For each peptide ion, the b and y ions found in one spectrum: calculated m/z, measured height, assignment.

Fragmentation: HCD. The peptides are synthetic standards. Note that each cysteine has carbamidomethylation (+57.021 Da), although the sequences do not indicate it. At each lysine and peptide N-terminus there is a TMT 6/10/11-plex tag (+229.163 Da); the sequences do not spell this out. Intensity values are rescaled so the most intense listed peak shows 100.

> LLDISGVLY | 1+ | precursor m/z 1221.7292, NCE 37
#1 343.25 ; intensité 24 b_1
#2 456.34 ; intensité 12 b_2
#3 571.37 ; intensité 100 b_3
#4 684.45 ; intensité 13 b_4
#5 771.48 ; intensité 15 b_5
#6 828.50 ; intensité 30 b_6
#7 927.57 ; intensité 10 b_7
#8 1040.66 ; intensité 2 b_8

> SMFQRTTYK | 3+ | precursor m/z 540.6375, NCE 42
#1 270.17 ; intensité 3 y_2(2+)
#2 317.20 ; intensité 45 b_1
#3 320.70 ; intensité 2 y_3(2+)
#4 376.28 ; intensité 97 y_1
#5 440.24 ; intensité 19 b_5(2+)
#6 448.24 ; intensité 100 b_2
#7 490.76 ; intensité 3 b_6(2+)
#8 513.30 ; intensité 5 y_6(2+)
#9 539.34 ; intensité 77 y_2
#10 586.83 ; intensité 8 y_7(2+)
#11 595.31 ; intensité 70 b_3
#12 622.82 ; intensité 5 b_8(2+)
#13 640.39 ; intensité 47 y_3
#14 652.36 ; intensité 8 y_8(2+)
#15 723.37 ; intensité 50 b_4
#16 741.43 ; intensité 45 y_4

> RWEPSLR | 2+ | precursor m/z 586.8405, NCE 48
#1 175.12 ; intensité 100 y_1
#2 288.20 ; intensité 7 y_2
#3 375.24 ; intensité 2 y_3
#4 386.27 ; intensité 27 b_1
#5 399.73 ; intensité 9 b_4(2+)
#6 443.24 ; intensité 4 b_5(2+)
#7 472.29 ; intensité 62 y_4
#8 572.35 ; intensité 4 b_2
#9 601.33 ; intensité 5 y_5
#10 701.39 ; intensité 9 b_3
#11 787.41 ; intensité 8 y_6
#12 798.45 ; intensité 2 b_4
#13 885.48 ; intensité 4 b_5

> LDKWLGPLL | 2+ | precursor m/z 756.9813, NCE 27
#1 342.24 ; intensité 13 y_3
#2 343.25 ; intensité 7 b_1
#3 399.26 ; intensité 12 y_4
#4 458.28 ; intensité 30 b_2
#5 501.31 ; intensité 13 b_4(2+)
#6 512.34 ; intensité 3 y_5
#7 557.85 ; intensité 67 b_5(2+)
#8 585.86 ; intensité 4 y_8(2+)
#9 586.37 ; intensité 33 b_6(2+)
#10 634.89 ; intensité 12 b_7(2+)
#11 691.43 ; intensité 100 b_8(2+)
#12 698.42 ; intensité 3 y_6
#13 815.54 ; intensité 4 b_3
#14 1001.62 ; intensité 5 b_4
#15 1055.68 ; intensité 16 y_7
#16 1114.70 ; intensité 9 b_5
#17 1170.71 ; intensité 6 y_8
#18 1171.72 ; intensité 9 b_6

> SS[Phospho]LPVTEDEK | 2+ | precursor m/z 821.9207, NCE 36
#1 317.20 ; intensité 59 b_1
#2 376.28 ; intensité 56 y_1
#3 484.20 ; intensité 9 b_2
#4 505.32 ; intensité 100 y_2
#5 620.35 ; intensité 30 y_3
#6 694.34 ; intensité 2 b_4
#7 749.39 ; intensité 18 y_4
#8 850.44 ; intensité 38 y_5
#9 949.50 ; intensité 7 y_6
#10 1046.56 ; intensité 66 y_7
#11 1159.64 ; intensité 8 y_8

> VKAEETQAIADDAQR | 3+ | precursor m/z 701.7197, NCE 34
#1 175.12 ; intensité 30 y_1
#2 329.24 ; intensité 9 b_1
#3 343.75 ; intensité 9 b_2(2+)
#4 374.21 ; intensité 79 y_3
#5 379.27 ; intensité 9 b_3(2+)
#6 443.79 ; intensité 33 b_4(2+)
#7 489.24 ; intensité 48 y_4
#8 508.31 ; intensité 39 b_5(2+)
#9 558.84 ; intensité 27 b_6(2+)
#10 604.27 ; intensité 12 y_5
#11 622.87 ; intensité 76 b_7(2+)
#12 658.38 ; intensité 100 b_8(2+)
#13 675.31 ; intensité 33 y_6
#14 714.93 ; intensité 27 b_9(2+)
#15 750.45 ; intensité 9 b_10(2+)
#16 788.39 ; intensité 18 y_7
#17 807.96 ; intensité 18 b_11(2+)
#18 859.43 ; intensité 21 y_8
#19 865.47 ; intensité 21 b_12(2+)
#20 887.96 ; intensité 6 y_14(2+)
#21 965.02 ; intensité 6 b_14(2+)
#22 987.49 ; intensité 6 y_9
#23 1015.62 ; intensité 3 b_5
#24 1088.53 ; intensité 6 y_10
#25 1217.58 ; intensité 3 y_11

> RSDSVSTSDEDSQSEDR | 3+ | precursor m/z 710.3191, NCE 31
#1 175.12 ; intensité 41 y_1
#2 290.15 ; intensité 25 y_2
#3 294.67 ; intensité 97 b_3(2+)
#4 338.18 ; intensité 16 b_4(2+)
#5 387.72 ; intensité 13 b_5(2+)
#6 419.19 ; intensité 5 y_3
#7 431.24 ; intensité 18 b_6(2+)
#8 481.76 ; intensité 21 b_7(2+)
#9 506.22 ; intensité 16 y_4
#10 525.27 ; intensité 19 b_8(2+)
#11 582.79 ; intensité 100 b_9(2+)
#12 588.33 ; intensité 6 b_3
#13 634.28 ; intensité 11 y_5
#14 647.31 ; intensité 33 b_10(2+)
#15 704.82 ; intensité 87 b_11(2+)
#16 721.31 ; intensité 56 y_6
#17 748.34 ; intensité 11 b_12(2+)
#18 774.43 ; intensité 8 b_5
#19 812.37 ; intensité 20 b_13(2+)
#20 836.34 ; intensité 33 y_7
#21 855.88 ; intensité 7 b_14(2+)
#22 861.46 ; intensité 5 b_6
#23 920.41 ; intensité 29 b_15(2+)
#24 965.38 ; intensité 46 y_8
#25 977.92 ; intensité 38 b_16(2+)
#26 1080.41 ; intensité 27 y_9
#27 1164.57 ; intensité 5 b_9
#28 1167.44 ; intensité 29 y_10
#29 1268.49 ; intensité 10 y_11
#30 1355.52 ; intensité 13 y_12
#31 1454.59 ; intensité 3 y_13
#32 1541.62 ; intensité 19 y_14

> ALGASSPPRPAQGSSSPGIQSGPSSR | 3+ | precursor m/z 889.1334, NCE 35
#1 301.21 ; intensité 3 b_1
#2 414.29 ; intensité 2 b_2
#3 533.81 ; intensité 2 b_9(2+)
#4 629.38 ; intensité 1 b_5
#5 716.41 ; intensité 2 b_6
#6 840.95 ; intensité 2 b_16(2+)
#7 889.47 ; intensité 100 b_17(2+)
#8 917.98 ; intensité 2 b_18(2+)
#9 974.53 ; intensité 1 b_19(2+)
#10 975.49 ; intensité 2 y_20(2+)
#11 985.51 ; intensité 2 y_10
#12 1038.56 ; intensité 1 b_20(2+)
#13 1062.53 ; intensité 1 y_22(2+)
#14 1126.55 ; intensité 4 y_24(2+)
#15 1183.10 ; intensité 4 y_25(2+)
#16 1246.14 ; intensité 1 b_25(2+)
#17 1246.60 ; intensité 1 y_13
#18 1303.62 ; intensité 1 y_14
#19 1599.77 ; intensité 2 y_17

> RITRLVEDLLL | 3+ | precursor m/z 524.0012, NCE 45
#1 132.10 ; intensité 10 y_1
#2 245.19 ; intensité 3 y_2
#3 378.76 ; intensité 5 b_4(2+)
#4 386.27 ; intensité 2 b_1
#5 435.30 ; intensité 2 b_5(2+)
#6 484.83 ; intensité 3 b_6(2+)
#7 549.35 ; intensité 17 b_7(2+)
#8 606.87 ; intensité 100 b_8(2+)
#9 663.41 ; intensité 4 b_9(2+)

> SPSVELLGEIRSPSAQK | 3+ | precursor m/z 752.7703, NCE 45
#1 317.20 ; intensité 83 b_1
#2 376.28 ; intensité 63 y_1
#3 380.23 ; intensité 4 y_5(2+)
#4 501.29 ; intensité 33 b_3
#5 501.80 ; intensité 3 y_7(2+)
#6 504.33 ; intensité 21 y_2
#7 558.34 ; intensité 22 y_8(2+)
#8 575.37 ; intensité 20 y_3
#9 600.36 ; intensité 38 b_4
#10 651.37 ; intensité 5 y_10(2+)
#11 662.40 ; intensité 19 y_4
#12 705.91 ; intensité 5 b_11(2+)
#13 707.91 ; intensité 4 y_11(2+)
#14 729.40 ; intensité 100 b_5
#15 759.46 ; intensité 53 y_5
#16 764.46 ; intensité 8 y_12(2+)
#17 828.98 ; intensité 3 y_13(2+)
#18 841.47 ; intensité 5 b_14(2+)
#19 842.48 ; intensité 45 b_6
#20 846.49 ; intensité 31 y_6
#21 878.51 ; intensité 3 y_14(2+)
#22 922.03 ; intensité 2 y_15(2+)
#23 941.02 ; intensité 1 b_16(2+)
#24 955.57 ; intensité 16 b_7
#25 970.55 ; intensité 10 y_16(2+)
#26 1002.59 ; intensité 3 y_7
#27 1012.59 ; intensité 12 b_8
#28 1115.67 ; intensité 6 y_8
#29 1141.63 ; intensité 14 b_9
#30 1254.71 ; intensité 4 b_10
#31 1301.74 ; intensité 8 y_10
#32 1414.82 ; intensité 6 y_11
#33 1527.91 ; intensité 3 y_12
#34 1656.95 ; intensité 3 y_13
#35 1843.05 ; intensité 2 y_15

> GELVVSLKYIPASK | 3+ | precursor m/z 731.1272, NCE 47
#1 287.19 ; intensité 25 b_1
#2 376.28 ; intensité 31 y_1
#3 416.23 ; intensité 100 b_2
#4 463.31 ; intensité 33 y_2
#5 529.32 ; intensité 83 b_3
#6 534.34 ; intensité 15 y_3
#7 628.39 ; intensité 70 b_4
#8 631.40 ; intensité 86 y_4
#9 642.92 ; intensité 27 b_8(2+)
#10 724.45 ; intensité 6 b_9(2+)
#11 727.46 ; intensité 32 b_5
#12 744.48 ; intensité 7 y_5
#13 780.99 ; intensité 2 b_10(2+)
#14 814.49 ; intensité 25 b_6
#15 907.55 ; intensité 3 y_6
#16 908.55 ; intensité 1 b_13(2+)
#17 927.57 ; intensité 6 b_7
#18 1264.80 ; intensité 1 y_7

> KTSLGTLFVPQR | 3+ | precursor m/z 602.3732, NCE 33
#1 175.12 ; intensité 71 y_1
#2 294.22 ; intensité 11 b_1(2+)
#3 344.74 ; intensité 13 b_2(2+)
#4 388.26 ; intensité 42 b_3(2+)
#5 400.23 ; intensité 29 y_3
#6 444.80 ; intensité 29 b_4(2+)
#7 473.31 ; intensité 27 b_5(2+)
#8 499.30 ; intensité 14 y_4
#9 523.83 ; intensité 54 b_6(2+)
#10 580.38 ; intensité 100 b_7(2+)
#11 646.37 ; intensité 34 y_5
#12 653.91 ; intensité 100 b_8(2+)
#13 703.44 ; intensité 49 b_9(2+)
#14 759.45 ; intensité 18 y_6
#15 860.50 ; intensité 7 y_7
#16 888.59 ; intensité 2 b_4
#17 917.52 ; intensité 19 y_8
#18 1030.60 ; intensité 7 y_9
#19 1117.64 ; intensité 5 y_10
#20 1159.75 ; intensité 2 b_7
#21 1218.68 ; intensité 4 y_11
#22 1306.81 ; intensité 2 b_8

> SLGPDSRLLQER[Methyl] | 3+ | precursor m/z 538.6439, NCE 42
#1 189.13 ; intensité 44 y_1
#2 317.20 ; intensité 19 b_1
#3 318.18 ; intensité 4 y_2
#4 414.76 ; intensité 3 y_6(2+)
#5 430.29 ; intensité 12 b_2
#6 446.24 ; intensité 11 y_3
#7 458.27 ; intensité 100 y_7(2+)
#8 471.76 ; intensité 6 b_7(2+)
#9 487.31 ; intensité 26 b_3
#10 528.31 ; intensité 3 b_8(2+)
#11 559.32 ; intensité 19 y_4
#12 564.31 ; intensité 2 y_9(2+)
#13 584.85 ; intensité 2 b_9(2+)
#14 592.82 ; intensité 1 y_10(2+)
#15 648.88 ; intensité 4 b_10(2+)
#16 649.36 ; intensité 5 y_11(2+)
#17 672.40 ; intensité 18 y_5
#18 699.39 ; intensité 57 b_5
#19 713.40 ; intensité 3 b_11(2+)